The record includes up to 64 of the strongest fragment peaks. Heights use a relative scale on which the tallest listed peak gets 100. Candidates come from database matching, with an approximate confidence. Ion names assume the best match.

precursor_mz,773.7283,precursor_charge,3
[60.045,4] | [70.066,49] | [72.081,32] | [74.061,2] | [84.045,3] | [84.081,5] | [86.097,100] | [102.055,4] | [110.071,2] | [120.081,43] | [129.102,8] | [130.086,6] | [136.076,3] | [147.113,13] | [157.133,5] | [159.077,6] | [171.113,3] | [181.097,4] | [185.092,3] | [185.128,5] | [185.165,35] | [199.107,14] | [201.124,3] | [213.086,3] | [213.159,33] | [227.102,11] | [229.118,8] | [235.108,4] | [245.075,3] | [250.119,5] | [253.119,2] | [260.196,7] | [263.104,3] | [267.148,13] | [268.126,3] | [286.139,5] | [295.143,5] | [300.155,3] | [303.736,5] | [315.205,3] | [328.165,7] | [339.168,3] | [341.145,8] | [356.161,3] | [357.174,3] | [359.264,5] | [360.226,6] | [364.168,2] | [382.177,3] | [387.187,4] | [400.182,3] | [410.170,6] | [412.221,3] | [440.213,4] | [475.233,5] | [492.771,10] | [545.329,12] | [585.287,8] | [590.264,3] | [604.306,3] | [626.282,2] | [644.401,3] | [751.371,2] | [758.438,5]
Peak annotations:
- 60.045: imm S
- 70.066: imm P
- 72.081: imm V
- 74.061: y1++
- 84.045: imm E-H2O
- 84.081: imm K-NH3
- 86.097: imm L/I
- 102.055: imm E
- 120.081: imm F
- 129.102: y1-H2O+
- 130.086: y1-NH3+
- 147.113: y1+
- 157.133: int AL-CO
- 159.077: int SA
- 171.113: int PT-CO
- 181.097: int PT-H2O
- 185.092: int DP-CO
- 185.128: int AL
- 185.165: a2+
- 199.107: int PT
- 201.124: int LD-CO
- 213.086: int DP
- 213.159: b2+
- 227.102: int EP
- 229.118: int LD
- 235.108: int FD-CO
- 245.075: int DE
- 260.196: y2+
- 263.104: int FD
- 267.148: int FF-CO
- 286.139: int PTS
- 295.143: int FF
- 300.155: int ALD
- 341.145: int PEN
- 357.174: int PTSA
- 359.264: y3+
- 360.226: b3+
- 387.187: int SALD
- 400.182: int ENVG
- 410.170: int FFD
- 440.213: int PENV
- 492.771: y9++
- 545.329: y5+
- 585.287: int PTSALD
- 604.306: b5-H2O+
- 626.282: int PENVGE
- 644.401: y6+
- 751.371: b6+
- 758.438: y7+
Leading candidate: VLFFDEPTSALDPENVGEVLK
Match probability: 99%
Could also be: none
Monoisotopic mass: 2318.1682 Da
Precursor mass error: -2.2 ppm
Share of listed intensity explained: 91%
Backbone bonds with an ion: 10 of 20
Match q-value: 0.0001

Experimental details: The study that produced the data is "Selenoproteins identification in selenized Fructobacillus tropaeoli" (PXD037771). Taxon: Fructobacillus tropaeoli. Conditions of this sample: strain: CRL 2034; material: cell-free extract; medium: MRSf; time: 24 h growth; extract: size-exclusion chromatography selenium peak fraction, trypsin digest. The enzyme used for digestion was trypsin. Spectra were recorded on Q Exactive HF using HCD fragmentation.